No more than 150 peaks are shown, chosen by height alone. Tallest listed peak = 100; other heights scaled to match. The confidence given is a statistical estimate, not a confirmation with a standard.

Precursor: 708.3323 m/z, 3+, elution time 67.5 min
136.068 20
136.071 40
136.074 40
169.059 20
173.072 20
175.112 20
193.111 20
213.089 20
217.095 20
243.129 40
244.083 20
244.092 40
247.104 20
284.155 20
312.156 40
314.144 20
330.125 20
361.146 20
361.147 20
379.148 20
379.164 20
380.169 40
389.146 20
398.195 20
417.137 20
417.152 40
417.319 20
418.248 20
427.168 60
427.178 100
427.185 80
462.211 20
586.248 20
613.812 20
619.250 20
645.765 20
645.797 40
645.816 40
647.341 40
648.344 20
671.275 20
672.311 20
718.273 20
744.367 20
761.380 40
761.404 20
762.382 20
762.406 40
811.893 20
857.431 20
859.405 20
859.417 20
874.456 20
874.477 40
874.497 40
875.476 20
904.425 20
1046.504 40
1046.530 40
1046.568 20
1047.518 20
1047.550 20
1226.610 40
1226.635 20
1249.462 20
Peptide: EGGYPDVDPM(ox)GDLNTELER
Probability: 0.90
Modifications: oxidation on M10
Formula: C88H135N23O36S
Calculated mass: 2121.9161 Da
Share of listed intensity explained: 30%
Cleavages seen: 6 of 18
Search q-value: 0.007
Protein match: aspartate--tRNA ligase (CHLRE_06g279150v5, A8J1X8)
Position in protein: 400-418
Taxon: Chlamydomonas reinhardtii
Measured neutral mass: 2121.975 Da
Order not shown by the fragments: E1-G3, Y4-D8, P9-M10, G11-D12, T15-R19
Ions assigned: imm. Y (136.074); b2-H2O (169.059); b3 (244.092); internal-PDV (312.156); internal-DVD (330.125); b4-H2O (389.146); internal-PDVD (427.178); y11++ (645.797); y5 (647.341); y5 M+1 (648.344); y6 (761.380); y6 M+1 (762.382); y7-NH3 (857.431); y7 (874.456); y9 (1046.504); b12 (1249.462)

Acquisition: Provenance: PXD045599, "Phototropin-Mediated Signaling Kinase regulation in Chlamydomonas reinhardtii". The sample analysed here came from Chlamydomonas reinhardtii. Proteins were cut into peptides with trypsin. Instrument for these spectra: TripleTOF 5600.